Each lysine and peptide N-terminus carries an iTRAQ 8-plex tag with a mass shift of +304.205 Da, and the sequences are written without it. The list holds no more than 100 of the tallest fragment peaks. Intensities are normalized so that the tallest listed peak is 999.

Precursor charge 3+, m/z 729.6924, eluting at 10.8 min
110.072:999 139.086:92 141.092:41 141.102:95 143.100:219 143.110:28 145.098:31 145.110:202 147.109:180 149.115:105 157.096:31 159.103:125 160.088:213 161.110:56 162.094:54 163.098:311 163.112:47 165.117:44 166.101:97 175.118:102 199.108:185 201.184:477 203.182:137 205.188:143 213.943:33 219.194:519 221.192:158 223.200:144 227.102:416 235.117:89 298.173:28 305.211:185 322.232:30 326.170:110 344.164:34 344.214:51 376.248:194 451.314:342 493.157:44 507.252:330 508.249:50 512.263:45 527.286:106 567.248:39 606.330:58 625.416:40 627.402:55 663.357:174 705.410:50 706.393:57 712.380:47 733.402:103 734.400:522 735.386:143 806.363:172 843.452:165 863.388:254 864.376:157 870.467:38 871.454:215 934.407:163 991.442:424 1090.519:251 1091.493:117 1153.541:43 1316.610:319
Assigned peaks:
mz,ion
175.118,y1 +R
507.252,y5
806.363,y8 +PSD
863.388,y9 +G
934.407,y10 +A
991.442,y11 +G
1090.519,y12 +V
1316.610,y14 +PE
376.248,b1 +A
606.330,b3 +TQ(deam)
663.357,b4 +G
734.400,b5 +A
871.454,b6 +H
326.170,PEV internal
110.072,imm. H
305.211,cleaved tag
Leading candidate: ATQ(deam)GAHPEVGAGPSDSSASR
ID confidence: very high, 98%
Also possible: nothing close
PTMs: deamidation on Q3
Chemical formula: C82[13C]7H143N28[15N]O35
Calculated monoisotopic mass: 2186.0507 Da
Explained intensity: 42%
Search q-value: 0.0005
Precursor neutral mass: 2186.055 Da
Order taken from the database: T2-Q3, P7-E8, P13-D15, S16-S19

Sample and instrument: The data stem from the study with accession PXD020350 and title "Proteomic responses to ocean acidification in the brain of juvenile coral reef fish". The sample is from Acanthochromis polyacanthus. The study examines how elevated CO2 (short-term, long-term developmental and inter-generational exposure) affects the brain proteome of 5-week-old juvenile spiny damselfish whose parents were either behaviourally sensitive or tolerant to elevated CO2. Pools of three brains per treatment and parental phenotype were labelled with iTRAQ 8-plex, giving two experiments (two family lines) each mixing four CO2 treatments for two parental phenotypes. The protease here was trypsin. Data were collected on Q Exactive HF.